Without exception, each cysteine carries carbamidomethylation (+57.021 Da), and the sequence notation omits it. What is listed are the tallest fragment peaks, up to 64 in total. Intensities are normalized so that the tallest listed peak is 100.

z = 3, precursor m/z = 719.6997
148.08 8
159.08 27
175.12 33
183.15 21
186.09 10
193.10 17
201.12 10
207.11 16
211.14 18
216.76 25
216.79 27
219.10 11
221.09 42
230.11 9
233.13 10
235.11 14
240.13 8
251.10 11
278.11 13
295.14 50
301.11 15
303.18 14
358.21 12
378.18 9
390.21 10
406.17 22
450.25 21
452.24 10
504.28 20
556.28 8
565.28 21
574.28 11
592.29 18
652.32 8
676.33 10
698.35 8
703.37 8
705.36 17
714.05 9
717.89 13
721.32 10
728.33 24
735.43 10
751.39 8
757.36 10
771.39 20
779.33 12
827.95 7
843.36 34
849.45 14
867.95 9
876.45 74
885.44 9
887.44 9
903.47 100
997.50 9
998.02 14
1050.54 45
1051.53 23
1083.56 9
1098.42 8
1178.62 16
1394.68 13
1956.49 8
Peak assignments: 175.12 (y1) | 303.18 (y3) | 390.21 (y4) | 592.29 (y5) | 705.36 (y6) | 903.47 (y8) | 452.24 (y8++) | 1050.54 (y9) | 1178.62 (y10) | 771.39 (y13++) | 827.95 (y14++) | 876.45 (y15++) | 997.50 (y18++) | 221.09 (b2) | 278.11 (b3) | 406.17 (b4) | 676.33 (b12++) | 574.28 (y5-H2O) | 867.95 (y15-NH3++) | 193.10 (a2) | 378.18 (a4) | 183.15 (int(PL-CO)) | 186.09 (int(GQ)) | 207.11 (int(FS-CO)) | 211.14 (int(PL)) | 235.11 (int(FS)) | 358.21 (int(PLF))
Sequences that fit:
* YGGQPLFSEKFPTLW(ox)SGAR (probable)
Modifications: oxidation on W15
Elemental formula: C101H145N25O28
Matched intensity: 52%
Bond coverage: 15 of 18
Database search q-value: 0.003
From protein: Heterogeneous nuclear ribonucleoprotein U-like protein 2 (HNRNPUL2, Q1KMD3)
Protein positions: 264-282
Organism: Homo sapiens
Residues whose order the peaks leave open: F7-E9, G17-A18

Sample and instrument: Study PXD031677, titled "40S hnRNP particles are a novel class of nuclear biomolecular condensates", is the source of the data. Biological source: Homo sapiens. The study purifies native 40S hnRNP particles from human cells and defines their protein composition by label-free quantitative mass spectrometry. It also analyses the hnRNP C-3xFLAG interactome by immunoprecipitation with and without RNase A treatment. Enzymatic digestion was performed using trypsin.